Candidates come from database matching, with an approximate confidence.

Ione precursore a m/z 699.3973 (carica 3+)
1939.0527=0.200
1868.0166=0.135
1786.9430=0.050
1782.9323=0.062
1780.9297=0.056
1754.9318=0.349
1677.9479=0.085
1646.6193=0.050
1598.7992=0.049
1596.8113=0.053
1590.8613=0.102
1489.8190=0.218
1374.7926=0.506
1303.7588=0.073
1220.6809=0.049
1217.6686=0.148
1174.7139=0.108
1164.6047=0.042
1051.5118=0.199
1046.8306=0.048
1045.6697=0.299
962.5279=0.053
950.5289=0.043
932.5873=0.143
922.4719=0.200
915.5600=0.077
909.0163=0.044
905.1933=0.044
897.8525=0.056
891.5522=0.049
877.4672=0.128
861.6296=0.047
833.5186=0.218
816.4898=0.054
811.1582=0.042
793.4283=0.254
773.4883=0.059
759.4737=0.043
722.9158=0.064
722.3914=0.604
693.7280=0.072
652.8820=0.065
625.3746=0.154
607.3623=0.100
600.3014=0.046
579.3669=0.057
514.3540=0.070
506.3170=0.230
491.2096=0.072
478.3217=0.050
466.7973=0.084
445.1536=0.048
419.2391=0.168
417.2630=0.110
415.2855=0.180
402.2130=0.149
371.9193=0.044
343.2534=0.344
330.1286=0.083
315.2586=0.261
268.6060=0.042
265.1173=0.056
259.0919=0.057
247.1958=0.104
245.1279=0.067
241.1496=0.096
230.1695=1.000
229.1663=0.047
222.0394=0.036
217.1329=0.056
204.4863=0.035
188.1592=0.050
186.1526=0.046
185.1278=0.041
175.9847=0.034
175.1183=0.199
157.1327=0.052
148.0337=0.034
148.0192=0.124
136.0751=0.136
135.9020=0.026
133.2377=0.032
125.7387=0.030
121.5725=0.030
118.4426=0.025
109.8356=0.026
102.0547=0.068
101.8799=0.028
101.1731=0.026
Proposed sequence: (+229.16)-IYTN(+0.98)AEELVGK(+229.16)PFR
Match confidence: 99%
Next best: none
Molecular formula: C91[13C]8H156N20[15N]2O27
Calculated monoisotopic mass: 2095.1719 Da
Mass error: -0.9 ppm
Share of listed intensity explained: 69%
Bond coverage: 11 of 13
Order taken from the database: G10-K11, P12-F13
Ion assignments:
  102.0547 immonium E
  136.0751 immonium Y
  175.1183 y1
  217.1329 internal-PF-CO
  230.1695 whole tag
  245.1279 internal-PF
  259.0919 internal-EE
  265.1173 internal-YT
  315.2586 a1
  330.1286 internal-AEE
  343.2534 b1
  402.2130 y3-NH3
  415.2855 internal-GK(+229.16)
  417.2630 y5^2
  419.2391 y3
  445.1536 internal-N(+0.98)AEE
  466.7973 y6^2
  478.3217 a2
  506.3170 b2
  514.3540 internal-VGK(+229.16)
  579.3669 a3
  607.3623 b3
  693.7280 precursor-NH3^3
  722.3914 b4
  759.4737 y4-NH3
  793.4283 b5
  816.4898 y5-NH3
  833.5186 y5
  877.4672 y13^2
  915.5600 y6-NH3
  922.4719 b6
  932.5873 y6
  1045.6697 y7
  1051.5118 b7
  1164.6047 b8
  1174.7139 y8
  1303.7588 y9
  1374.7926 y10
  1489.8190 y11
  1590.8613 y12
  1677.9479 b11

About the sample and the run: Digestion protease: trypsin. The experiment used Orbitrap Fusion Lumos as its mass spectrometer.